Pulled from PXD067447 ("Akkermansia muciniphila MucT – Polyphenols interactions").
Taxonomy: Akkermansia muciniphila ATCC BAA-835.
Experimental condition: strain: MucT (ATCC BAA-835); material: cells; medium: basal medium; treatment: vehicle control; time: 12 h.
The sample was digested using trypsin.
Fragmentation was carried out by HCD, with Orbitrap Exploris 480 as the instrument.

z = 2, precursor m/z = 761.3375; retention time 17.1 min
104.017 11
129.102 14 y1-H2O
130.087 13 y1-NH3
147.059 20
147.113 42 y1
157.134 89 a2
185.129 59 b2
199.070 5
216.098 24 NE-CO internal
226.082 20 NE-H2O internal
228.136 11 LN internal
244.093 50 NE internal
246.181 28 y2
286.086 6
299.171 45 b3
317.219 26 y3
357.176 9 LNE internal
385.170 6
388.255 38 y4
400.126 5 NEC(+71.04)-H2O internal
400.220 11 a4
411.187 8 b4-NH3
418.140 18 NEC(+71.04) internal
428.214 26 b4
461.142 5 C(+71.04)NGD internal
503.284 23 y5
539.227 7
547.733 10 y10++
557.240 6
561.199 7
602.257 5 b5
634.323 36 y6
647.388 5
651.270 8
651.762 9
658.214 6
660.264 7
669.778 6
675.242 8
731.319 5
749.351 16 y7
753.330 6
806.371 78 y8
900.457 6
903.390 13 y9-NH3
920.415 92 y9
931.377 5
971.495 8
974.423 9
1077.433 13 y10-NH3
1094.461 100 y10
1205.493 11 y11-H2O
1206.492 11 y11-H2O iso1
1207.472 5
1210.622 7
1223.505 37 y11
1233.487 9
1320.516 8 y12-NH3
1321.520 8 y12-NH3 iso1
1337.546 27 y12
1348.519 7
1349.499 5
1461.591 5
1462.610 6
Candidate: ALNEC(+71.04)NGDMDAAVK, 0.90
Modified residues: propionamide on C5
Cleavages seen: 12 of 13
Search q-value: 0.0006
Neutral mass: 1520.660 Da